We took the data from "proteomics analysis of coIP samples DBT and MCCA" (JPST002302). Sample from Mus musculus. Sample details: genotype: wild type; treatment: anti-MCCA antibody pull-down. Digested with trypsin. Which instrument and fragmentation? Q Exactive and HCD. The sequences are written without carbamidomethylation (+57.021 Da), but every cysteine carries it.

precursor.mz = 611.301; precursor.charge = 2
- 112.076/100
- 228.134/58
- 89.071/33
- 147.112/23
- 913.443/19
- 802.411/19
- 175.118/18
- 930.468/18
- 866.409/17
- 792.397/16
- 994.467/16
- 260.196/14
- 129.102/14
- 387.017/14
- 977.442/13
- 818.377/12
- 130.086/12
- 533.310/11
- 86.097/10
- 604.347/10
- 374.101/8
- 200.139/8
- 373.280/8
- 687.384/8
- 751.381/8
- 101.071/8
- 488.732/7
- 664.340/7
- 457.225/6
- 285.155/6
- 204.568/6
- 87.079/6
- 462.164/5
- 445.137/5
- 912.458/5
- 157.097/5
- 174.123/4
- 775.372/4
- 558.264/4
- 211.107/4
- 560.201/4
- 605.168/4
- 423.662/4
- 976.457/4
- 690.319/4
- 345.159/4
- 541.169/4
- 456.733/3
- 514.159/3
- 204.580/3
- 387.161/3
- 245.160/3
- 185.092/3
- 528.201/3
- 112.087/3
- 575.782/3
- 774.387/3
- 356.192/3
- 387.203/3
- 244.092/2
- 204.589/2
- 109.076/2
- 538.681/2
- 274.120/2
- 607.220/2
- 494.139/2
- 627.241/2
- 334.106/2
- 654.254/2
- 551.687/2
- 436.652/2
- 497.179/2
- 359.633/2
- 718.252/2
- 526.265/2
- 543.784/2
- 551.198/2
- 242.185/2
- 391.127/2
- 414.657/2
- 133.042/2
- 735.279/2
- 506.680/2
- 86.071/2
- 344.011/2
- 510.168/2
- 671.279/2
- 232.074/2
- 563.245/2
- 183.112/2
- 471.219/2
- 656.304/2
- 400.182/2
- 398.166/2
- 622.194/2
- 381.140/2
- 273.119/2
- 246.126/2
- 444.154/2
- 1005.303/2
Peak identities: y(1) +K = 147.112; y(2) +L = 260.196; y(3) +L = 373.280; y(4) +C = 533.310; y(5) +A = 604.347; y(6) +M[Oxidation] = 751.381; y(7) +D = 866.409; y(8) +Q = 994.467; y(9)++ +K[Formyl] = 575.782; b(2) +AK[Formyl] = 228.134; b(3) +Q = 356.192; b(4) +D = 471.219; y(1)-H2O = 129.102; y(1)-NH3 = 130.086; y(2)-H2O = 242.185; y(6)-CH4SO = 687.384; y(7)-CH4SO = 802.411; y(8)-CH4SO = 930.468; y(8)-H2O = 976.457; y(8)-NH3 = 977.442; y(8)-H2O++ = 488.732; y(9)-CH4SO++ = 543.784; b(2)-NH3 = 211.107; b(6)-H2O = 671.279; a(2) = 200.139; internal-DM[Oxidation]A = 334.106; internal-ACL = 345.159; internal-CLL = 387.203; internal-QDM[Oxidation] = 391.127; internal-K[Formyl]QD = 400.182; internal-QDM[Oxidation]A = 462.164; internal-DM[Oxidation]AC = 494.139; immonium L/I = 86.097; immonium Q = 101.071; immonium C(cam) = 133.042
What it could be: {"AK[Formyl]QDM[Oxidation]ACLLK": "probable"}
Mods: formylation on K2 and oxidation on M5 | Intensity explained: 45% | Bond coverage: 9 of 9 | Residues whose order the peaks leave open: none